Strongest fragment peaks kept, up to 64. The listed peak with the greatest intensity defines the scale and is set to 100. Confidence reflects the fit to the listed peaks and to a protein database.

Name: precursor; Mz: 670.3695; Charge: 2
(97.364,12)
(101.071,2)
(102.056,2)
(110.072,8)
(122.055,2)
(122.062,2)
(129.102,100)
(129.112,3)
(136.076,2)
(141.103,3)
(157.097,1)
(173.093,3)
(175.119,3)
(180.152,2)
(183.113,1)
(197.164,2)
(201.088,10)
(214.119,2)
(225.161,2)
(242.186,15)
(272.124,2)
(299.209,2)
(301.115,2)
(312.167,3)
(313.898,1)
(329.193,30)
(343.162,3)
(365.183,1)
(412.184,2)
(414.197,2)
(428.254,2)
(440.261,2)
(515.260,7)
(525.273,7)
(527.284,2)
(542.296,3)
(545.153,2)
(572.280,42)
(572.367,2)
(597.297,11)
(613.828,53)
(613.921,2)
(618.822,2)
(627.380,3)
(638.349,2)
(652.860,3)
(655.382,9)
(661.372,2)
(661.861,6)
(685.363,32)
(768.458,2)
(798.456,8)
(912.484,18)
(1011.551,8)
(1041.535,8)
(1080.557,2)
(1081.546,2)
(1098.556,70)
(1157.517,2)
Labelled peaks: y1 = 175.119; y3 = 329.193; y5 = 515.260; y6 = 572.280; y7 = 685.363; y8 = 798.456; y9 = 912.484; y10 = 1041.535; y11 = 1098.556; y12^2 = 613.828; b2 = 242.186; b3 = 299.209; b4 = 428.254; b5 = 542.296; b6 = 655.382; b7 = 768.458; b10 = 1011.551; y3-17 = 312.167; y11-18 = 1080.557; y11-17 = 1081.546; b2-17 = 225.161; b5-17 = 525.273; b6-17 = 638.349; a6 = 627.380; p-18^2 = 661.372; p-17^2 = 661.861; internal GEN = 301.115; internal GENL = 414.197; E immonium = 102.056; R immonium = 129.112
Likeliest peptide: IKGENLLGGEPGR [99%]
Modifications: none; Calculated mass: 1338.7256 Da; Error: -0.8 ppm; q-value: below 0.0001

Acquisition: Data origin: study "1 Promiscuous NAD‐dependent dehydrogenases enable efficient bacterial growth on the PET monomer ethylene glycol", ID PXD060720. The sample material stems from Paracoccus denitrificans SD1. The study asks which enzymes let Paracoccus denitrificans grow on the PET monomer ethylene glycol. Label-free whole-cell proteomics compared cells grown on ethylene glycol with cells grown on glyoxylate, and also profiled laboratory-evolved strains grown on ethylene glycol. The sample: material: cells. Proteins were subjected to digestion with trypsin. MS instrument: Orbitrap Exploris 480 | fragmentation: HCD.